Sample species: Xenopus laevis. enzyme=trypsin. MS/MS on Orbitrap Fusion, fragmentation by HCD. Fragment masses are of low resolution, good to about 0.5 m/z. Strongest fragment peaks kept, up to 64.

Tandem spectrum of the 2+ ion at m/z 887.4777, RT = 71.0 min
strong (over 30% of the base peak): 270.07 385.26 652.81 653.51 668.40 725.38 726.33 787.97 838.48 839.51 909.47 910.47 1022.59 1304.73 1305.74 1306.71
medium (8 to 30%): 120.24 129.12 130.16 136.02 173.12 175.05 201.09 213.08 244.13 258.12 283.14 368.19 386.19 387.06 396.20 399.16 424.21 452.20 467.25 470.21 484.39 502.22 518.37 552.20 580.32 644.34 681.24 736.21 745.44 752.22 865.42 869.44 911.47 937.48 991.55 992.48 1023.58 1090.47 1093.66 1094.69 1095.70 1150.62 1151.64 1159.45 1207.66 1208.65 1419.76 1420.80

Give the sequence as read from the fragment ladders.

Given a precursor m/z of 887.4777 and a charge of 2+, the neutral mass equals 1772.941 Da.

Reading from the C-terminal end, the y series starts at water plus a proton (19.018):
y1 175.05: +156.03 = R
y3 385.26: +210.21 = perhaps L/I + P (order unknown)
y4 484.39: +99.13 = V
y6 668.40: +184.01 = perhaps A + L/I, or P + S (order unknown)
y7 725.38: +56.98 = G
y8 838.48: +113.10 = L/I
y9 909.47: +70.99 = A
y10 1022.59: +113.12 = L/I
y11 1093.66: +71.07 = A
y12 1150.62: +56.96 = G
y13 1207.66: +57.04 = G
y14 1304.73: +97.07 = P
y15 1419.76: +115.03 = D
From: last y ion; to: whole peptide (MH+); difference: 354.19 = a gap, left open

b ladder from the N-terminus, baseline proton = 1.007:
b2 201.09: +200.08 = perhaps A + E, or C + P, or L/I + S, or T + V (order unknown)
b3 258.12: +57.03 = G
b5 470.21: +212.09 = perhaps D + P, or L/I + V (order unknown)
b? 681.24: +211.03 = perhaps N + P (order unknown)
b? 752.22: +70.98 = A
b? 865.42: +113.20 = L/I

From b 258.12, y 1419.76 and the neutral mass: 97.08 = P

These steps get as far as [200.08]GPDPGGALALG[184.01]V[210.21]R, leaving the gaps open. Leu and Ile weigh the same, so both are written L.

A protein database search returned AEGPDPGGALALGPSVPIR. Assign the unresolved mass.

200.08 = AE (calculated 200.080)
184.01 = PS (calculated 184.085)
210.21 = PI (calculated 210.137)
Total: 1772.942 Da calculated, 1772.941 Da from the precursor.

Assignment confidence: almost certain
Assigned peaks: 173.12 a(2) | 175.05 y(1) | 201.09 b(2) | 258.12 b(3) | 270.07 y(2)-18 | 368.19 y(3)-17 | 385.26 y(3) | 386.19 y(3) iso1 | 452.20 b(5)-18 | 467.25 y(4)-17 | 470.21 b(5) | 484.39 y(4) | 652.81 y(14)(2+) | 668.40 y(6) | 681.24 b(8) | 725.38 y(7) | 726.33 y(7) iso1 | 752.22 b(9) | 838.48 y(8) | 839.51 y(8) iso1 | 865.42 b(10) | 909.47 y(9) | 1022.59 y(10) | 1023.58 y(10) iso1 | 1093.66 y(11) | 1094.69 y(11) iso1 | 1150.62 y(12) | 1207.66 y(13) | 1208.65 y(13) iso1 | 1304.73 y(14) | 1419.76 y(15) | 1420.80 y(15) iso1